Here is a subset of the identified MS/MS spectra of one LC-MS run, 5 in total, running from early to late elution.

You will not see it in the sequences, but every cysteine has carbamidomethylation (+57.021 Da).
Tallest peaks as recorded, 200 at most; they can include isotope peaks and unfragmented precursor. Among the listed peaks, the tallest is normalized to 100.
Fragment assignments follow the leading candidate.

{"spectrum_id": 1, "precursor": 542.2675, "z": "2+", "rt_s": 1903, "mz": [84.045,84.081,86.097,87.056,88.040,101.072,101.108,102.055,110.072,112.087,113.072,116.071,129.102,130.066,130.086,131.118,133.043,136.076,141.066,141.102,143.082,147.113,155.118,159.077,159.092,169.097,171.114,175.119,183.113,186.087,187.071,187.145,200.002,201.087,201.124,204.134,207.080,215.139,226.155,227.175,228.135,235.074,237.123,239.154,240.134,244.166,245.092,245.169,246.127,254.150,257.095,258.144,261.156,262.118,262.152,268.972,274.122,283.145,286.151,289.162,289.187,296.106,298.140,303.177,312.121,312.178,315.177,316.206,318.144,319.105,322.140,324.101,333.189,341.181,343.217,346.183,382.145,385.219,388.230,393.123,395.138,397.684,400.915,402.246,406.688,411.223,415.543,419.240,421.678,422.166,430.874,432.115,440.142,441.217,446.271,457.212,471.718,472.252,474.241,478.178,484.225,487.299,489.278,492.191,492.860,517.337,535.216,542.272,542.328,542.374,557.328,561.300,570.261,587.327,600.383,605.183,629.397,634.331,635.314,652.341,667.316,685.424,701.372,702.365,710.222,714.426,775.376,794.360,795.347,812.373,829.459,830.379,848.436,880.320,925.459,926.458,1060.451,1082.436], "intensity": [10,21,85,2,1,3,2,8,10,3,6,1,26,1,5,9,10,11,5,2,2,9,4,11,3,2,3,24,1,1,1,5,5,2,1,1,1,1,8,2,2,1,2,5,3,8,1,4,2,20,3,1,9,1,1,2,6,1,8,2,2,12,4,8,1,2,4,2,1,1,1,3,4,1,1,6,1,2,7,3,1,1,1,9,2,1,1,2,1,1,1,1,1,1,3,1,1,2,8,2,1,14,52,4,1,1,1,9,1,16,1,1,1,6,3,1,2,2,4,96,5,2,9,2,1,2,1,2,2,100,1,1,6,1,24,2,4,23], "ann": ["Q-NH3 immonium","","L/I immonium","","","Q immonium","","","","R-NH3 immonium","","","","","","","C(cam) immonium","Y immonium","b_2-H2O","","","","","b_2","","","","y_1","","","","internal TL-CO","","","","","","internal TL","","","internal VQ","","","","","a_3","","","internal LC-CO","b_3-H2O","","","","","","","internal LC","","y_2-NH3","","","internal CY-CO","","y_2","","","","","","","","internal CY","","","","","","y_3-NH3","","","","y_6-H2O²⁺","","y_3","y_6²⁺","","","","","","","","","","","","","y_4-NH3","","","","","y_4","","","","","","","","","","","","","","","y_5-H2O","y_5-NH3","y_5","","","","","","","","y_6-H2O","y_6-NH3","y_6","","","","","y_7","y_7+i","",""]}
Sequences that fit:
  GTLCYSVQR [99%]
Share of listed intensity explained: 60%; Neutral mass: 1082.520 Da

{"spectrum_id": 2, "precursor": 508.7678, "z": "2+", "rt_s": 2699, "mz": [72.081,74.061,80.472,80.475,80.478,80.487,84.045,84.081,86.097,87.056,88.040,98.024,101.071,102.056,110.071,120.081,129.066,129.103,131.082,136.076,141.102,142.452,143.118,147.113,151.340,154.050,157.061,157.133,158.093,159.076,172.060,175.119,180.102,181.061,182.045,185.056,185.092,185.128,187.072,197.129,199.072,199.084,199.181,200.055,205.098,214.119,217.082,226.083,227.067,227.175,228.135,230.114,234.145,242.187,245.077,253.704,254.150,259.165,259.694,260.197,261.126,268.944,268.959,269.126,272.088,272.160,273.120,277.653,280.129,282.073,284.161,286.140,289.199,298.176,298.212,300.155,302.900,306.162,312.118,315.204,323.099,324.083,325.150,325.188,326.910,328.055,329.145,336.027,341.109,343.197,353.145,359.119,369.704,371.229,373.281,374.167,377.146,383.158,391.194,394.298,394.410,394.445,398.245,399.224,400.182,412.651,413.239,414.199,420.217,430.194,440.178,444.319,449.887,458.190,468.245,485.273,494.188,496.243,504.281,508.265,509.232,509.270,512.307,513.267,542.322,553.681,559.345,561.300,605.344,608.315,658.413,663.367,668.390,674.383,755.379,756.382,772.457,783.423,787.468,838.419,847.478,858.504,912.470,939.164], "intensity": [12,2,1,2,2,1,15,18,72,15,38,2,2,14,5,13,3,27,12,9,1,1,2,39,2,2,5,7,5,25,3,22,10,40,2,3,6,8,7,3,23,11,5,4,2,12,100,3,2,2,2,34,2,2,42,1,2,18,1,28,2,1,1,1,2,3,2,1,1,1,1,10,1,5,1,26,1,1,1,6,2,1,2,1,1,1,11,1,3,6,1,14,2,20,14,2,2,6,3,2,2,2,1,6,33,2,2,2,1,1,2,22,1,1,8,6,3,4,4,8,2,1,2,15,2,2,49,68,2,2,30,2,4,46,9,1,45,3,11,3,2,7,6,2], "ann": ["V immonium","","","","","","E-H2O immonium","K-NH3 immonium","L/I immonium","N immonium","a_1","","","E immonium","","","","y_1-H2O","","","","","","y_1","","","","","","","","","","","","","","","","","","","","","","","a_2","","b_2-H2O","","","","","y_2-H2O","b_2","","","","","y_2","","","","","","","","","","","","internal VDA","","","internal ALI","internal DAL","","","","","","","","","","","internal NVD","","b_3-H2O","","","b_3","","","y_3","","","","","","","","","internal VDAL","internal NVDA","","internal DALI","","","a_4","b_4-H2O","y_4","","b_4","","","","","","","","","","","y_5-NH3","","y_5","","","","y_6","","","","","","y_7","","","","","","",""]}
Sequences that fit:
  DENVDALIK [99%]
Share of listed intensity explained: 52%; Neutral mass: 1015.521 Da
Apparently also in the isolation window: SAALLGITDR, 2+, precursor 508.79. Ions: 159.076 [b_2]; 175.119 [y_1]; 230.114 [b_3]; 343.197 [b_4]; 391.194 [y_3]; 504.281 [y_4]; 561.300 [y_5]; 674.383 [y_6]; 787.468 [y_7]; 858.504 [y_8]

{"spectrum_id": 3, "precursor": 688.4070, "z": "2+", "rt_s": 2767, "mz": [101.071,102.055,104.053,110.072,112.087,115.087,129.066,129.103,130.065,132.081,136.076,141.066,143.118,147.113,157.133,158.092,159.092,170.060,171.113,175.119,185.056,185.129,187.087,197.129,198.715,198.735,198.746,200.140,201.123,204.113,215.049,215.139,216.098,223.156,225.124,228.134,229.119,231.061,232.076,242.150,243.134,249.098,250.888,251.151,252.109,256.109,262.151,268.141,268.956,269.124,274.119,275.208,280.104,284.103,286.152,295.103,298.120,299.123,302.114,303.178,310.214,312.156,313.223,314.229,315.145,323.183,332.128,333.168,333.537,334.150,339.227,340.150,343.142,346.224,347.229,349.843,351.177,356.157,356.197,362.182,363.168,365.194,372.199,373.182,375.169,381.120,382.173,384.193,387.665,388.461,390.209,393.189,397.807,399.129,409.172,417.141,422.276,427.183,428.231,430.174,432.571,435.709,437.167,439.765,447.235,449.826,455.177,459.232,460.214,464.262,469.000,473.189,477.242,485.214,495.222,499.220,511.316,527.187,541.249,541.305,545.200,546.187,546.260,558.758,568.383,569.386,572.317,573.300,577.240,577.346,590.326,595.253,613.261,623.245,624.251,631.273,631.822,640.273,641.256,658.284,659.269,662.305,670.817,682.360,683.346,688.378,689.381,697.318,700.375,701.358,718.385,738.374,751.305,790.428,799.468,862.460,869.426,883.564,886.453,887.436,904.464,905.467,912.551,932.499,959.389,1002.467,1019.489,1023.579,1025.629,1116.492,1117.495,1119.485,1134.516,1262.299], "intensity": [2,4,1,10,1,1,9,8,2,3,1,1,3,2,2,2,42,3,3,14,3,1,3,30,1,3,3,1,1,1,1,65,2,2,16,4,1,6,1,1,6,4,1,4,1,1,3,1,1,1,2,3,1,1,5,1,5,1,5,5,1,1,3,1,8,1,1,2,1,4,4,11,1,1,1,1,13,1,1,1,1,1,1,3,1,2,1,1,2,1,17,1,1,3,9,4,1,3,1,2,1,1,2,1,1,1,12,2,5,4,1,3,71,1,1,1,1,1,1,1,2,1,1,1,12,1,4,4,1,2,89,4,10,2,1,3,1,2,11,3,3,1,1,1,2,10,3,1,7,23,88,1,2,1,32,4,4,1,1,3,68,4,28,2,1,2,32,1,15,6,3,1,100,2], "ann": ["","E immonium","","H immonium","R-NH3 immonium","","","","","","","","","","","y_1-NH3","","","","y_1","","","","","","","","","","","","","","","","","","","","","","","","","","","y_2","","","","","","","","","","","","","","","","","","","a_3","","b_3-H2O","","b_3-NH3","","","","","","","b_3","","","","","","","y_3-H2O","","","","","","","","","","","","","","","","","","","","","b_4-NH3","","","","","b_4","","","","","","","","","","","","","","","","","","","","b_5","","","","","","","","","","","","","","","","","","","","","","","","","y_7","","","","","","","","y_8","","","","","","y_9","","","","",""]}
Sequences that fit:
  VNHILPVLVESR [90%]
Share of listed intensity explained: 12%; Neutral mass: 1374.799 Da
Apparently also in the isolation window: EIDDWQLSSQR, 2+, precursor 688.83. Ions: 243.134 [b_2]; 303.178 [y_2]; 390.209 [y_3]; 473.189 [b_4]; 477.242 [y_4]; 590.326 [y_5]; 659.269 [b_5]; 718.385 [y_6]; 904.464 [y_7]; 1019.489 [y_8]; 1134.516 [y_9]

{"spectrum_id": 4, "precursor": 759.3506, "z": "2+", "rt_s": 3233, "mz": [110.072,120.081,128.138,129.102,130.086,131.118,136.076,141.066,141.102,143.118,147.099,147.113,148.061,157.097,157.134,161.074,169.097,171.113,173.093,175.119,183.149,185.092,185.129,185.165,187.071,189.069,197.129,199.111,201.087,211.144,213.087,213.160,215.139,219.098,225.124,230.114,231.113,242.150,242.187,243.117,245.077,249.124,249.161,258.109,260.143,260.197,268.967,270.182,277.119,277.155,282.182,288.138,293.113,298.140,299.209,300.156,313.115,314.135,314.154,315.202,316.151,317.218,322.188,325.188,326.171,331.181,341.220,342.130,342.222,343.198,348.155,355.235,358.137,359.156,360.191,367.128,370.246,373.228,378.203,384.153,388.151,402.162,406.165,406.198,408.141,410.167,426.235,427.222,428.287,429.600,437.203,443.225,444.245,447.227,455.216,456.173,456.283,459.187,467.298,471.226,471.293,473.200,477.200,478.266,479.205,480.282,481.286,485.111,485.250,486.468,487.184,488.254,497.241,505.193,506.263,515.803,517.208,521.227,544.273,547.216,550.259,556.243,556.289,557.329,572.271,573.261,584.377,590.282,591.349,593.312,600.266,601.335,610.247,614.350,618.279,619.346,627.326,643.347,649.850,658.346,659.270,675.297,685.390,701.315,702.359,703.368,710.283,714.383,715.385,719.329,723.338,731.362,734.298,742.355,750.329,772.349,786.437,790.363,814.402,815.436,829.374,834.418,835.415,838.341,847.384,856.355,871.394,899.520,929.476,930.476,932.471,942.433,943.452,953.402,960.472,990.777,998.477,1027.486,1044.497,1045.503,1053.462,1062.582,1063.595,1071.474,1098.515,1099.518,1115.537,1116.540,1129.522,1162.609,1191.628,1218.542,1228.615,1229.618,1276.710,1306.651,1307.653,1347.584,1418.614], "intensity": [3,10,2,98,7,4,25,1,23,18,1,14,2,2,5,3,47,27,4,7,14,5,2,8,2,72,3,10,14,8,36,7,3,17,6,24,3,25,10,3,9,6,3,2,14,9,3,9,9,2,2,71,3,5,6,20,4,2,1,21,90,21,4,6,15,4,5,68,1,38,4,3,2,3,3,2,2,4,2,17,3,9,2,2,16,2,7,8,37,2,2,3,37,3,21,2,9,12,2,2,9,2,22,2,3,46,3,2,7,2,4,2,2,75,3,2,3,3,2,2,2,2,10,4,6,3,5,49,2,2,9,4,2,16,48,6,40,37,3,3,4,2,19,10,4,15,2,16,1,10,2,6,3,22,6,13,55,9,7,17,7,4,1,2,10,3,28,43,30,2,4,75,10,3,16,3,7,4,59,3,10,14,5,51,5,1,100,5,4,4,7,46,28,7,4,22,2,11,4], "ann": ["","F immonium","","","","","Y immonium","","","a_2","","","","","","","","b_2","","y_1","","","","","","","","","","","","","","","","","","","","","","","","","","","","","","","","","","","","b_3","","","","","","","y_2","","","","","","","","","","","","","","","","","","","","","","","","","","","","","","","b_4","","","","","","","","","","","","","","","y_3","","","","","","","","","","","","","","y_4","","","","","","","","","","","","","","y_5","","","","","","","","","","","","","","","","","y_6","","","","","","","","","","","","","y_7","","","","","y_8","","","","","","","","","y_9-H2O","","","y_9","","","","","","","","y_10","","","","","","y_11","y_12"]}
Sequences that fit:
  VAEFEAEDAAYFR [99%]
Share of listed intensity explained: 16%; Neutral mass: 1516.687 Da
Apparently also in the isolation window: LPDEYITAGLKPAE, 2+, precursor 758.90. Ions: 148.061 [y_1]; 211.144 [b_2]; 219.098 [y_2]; 316.151 [y_3]; 326.171 [b_3]; 444.245 [y_4]; 455.216 [b_4]; 557.329 [y_5]; 614.350 [y_6]; 618.279 [b_5]; 685.390 [y_7]; 731.362 [b_6]; 786.437 [y_8]; 899.520 [y_9]; 960.472 [b_9]; 1062.582 [y_10]; 1191.628 [y_11]; 1306.651 [y_12]

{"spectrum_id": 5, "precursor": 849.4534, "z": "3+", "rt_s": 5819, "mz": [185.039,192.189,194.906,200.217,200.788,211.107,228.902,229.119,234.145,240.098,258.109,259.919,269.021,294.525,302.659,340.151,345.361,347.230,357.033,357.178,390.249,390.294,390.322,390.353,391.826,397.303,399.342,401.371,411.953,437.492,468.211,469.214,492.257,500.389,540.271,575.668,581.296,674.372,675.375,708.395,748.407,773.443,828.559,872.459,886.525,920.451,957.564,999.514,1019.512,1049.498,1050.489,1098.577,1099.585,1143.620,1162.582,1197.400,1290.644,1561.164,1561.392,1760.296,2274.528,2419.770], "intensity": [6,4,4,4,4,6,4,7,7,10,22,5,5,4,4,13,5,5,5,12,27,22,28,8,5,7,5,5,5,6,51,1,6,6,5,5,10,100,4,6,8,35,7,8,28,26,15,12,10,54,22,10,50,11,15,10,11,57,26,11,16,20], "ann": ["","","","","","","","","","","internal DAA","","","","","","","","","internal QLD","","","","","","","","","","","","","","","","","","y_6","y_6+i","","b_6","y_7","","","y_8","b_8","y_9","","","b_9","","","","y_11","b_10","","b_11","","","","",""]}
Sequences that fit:
  KPDFLFDGEIQLDAALVPSITEK [90%]
Share of listed intensity explained: 37%; Neutral mass: 2545.338 Da

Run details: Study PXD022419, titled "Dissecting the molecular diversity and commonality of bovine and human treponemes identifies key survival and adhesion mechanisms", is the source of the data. Sample details: organism: Treponema phagedenis; material: cell pellet. Enzymatic digestion was performed using trypsin. The peptides were measured on Q Exactive.